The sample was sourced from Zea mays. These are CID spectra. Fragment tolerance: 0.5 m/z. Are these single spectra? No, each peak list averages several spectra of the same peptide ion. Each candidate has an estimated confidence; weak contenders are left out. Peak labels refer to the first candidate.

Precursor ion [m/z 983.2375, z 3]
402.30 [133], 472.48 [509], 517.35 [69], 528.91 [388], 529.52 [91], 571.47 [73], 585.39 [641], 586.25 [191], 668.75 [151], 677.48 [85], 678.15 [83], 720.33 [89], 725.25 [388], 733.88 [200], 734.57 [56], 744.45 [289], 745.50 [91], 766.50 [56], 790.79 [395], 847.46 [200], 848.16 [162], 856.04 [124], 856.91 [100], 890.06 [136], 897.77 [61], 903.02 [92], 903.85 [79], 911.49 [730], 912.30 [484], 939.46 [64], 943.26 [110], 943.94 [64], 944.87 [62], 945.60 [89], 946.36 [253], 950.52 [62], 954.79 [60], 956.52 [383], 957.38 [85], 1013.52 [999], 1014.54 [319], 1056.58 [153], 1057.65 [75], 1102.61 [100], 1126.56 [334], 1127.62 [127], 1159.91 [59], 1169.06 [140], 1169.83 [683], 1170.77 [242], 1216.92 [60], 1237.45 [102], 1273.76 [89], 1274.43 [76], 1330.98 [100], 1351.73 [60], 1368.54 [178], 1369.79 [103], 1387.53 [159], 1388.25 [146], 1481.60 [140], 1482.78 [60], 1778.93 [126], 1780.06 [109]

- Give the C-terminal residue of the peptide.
  Arginine (R).

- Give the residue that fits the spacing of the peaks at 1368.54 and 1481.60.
  The separation is 113.06, consistent with leucine or isoleucine (L/I) at residue mass 113.08.

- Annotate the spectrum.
  y3 +NLR (402.30), y4 +D (517.35), y6 +NL (744.45), y8 +PD (956.52), y9 +G (1013.52), y10 +L (1126.56), y12 +NQ (1368.54), y13 +I (1481.60), y16 +PSI (1778.93), y16^2+ (890.06), y17^2+ +L (946.36), b4^2+ (472.48), b5 +L (1056.58), b5^2+ (528.91), b6 +L (1169.83), b6^2+ (585.39), b8^2+ +PS (677.48), b9^2+ +I (733.88), b10^2+ +I (790.79), b11^2+ +N (847.46), b12^2+ +Q (911.49), b16^2+ (1102.61), b17^2+ +N (1159.91), b19^2+ +LD (1273.76), b20^2+ +N (1330.98), b21^2+ +L (1387.53), y8-NH3 (939.46), y12-NH3 (1351.73), b12-NH3^2+ or b12-H2O^2+ (903.02), y6 isotope (745.50), y8 isotope (957.38), y9 isotope (1014.54), b5 isotope (1057.65), y10 isotope (1127.62), b6 isotope (1170.77), y13 isotope (1482.78), y16 isotope (1780.06)

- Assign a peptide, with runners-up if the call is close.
  [TMT6plex]-K[TMT6plex]LQDLLPSIINQLGPDNLDNLR - 0.99

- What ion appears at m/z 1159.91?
  m/z 1159.91 is identified as b17^2+, representing the first 17 residues (KLQDLLPSIINQLGPDN), charge 2+.

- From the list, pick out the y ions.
  y3, y4, y6, y8, y9, y10, y12, y13, y16 and y17.

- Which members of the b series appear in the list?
  b4, b5, b6, b8, b9, b10, b11, b12, b16, b17, b19, b20 and b21.